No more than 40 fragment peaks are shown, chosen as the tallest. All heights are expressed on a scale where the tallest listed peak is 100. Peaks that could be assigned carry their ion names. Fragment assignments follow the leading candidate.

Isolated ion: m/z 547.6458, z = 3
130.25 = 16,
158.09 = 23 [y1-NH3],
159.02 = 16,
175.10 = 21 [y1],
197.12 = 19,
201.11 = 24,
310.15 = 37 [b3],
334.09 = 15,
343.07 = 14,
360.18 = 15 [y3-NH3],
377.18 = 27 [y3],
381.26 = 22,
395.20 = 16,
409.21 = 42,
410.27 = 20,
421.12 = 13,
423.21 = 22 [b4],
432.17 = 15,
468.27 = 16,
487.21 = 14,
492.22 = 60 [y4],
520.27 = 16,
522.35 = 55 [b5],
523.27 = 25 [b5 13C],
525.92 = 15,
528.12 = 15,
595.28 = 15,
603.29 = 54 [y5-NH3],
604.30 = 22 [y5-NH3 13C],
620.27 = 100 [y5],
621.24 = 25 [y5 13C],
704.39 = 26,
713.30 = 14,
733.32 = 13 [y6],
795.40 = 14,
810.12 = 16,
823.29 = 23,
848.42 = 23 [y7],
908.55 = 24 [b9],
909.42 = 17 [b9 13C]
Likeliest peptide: IPVIVLSADIQDTTR
Estimated probability: 99%
Modifications: none
Chemical formula: C72H125N19O24
Theoretical neutral mass: 1639.9145 Da
Precursor error: +0.7 ppm
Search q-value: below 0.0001
Species: Trichodesmium erythraeum
Observed mass: 1639.916 Da
Stretches of unproven order: I1-V3, L6-A8

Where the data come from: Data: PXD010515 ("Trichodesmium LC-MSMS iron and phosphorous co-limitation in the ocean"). Species sampled: Trichodesmium erythraeum IMS101. The sample: strain: IMS101. Proteolytic enzyme: trypsin. The mass spectrometer was Orbitrap Fusion. The fragment scans are low resolution (about ±0.5 m/z).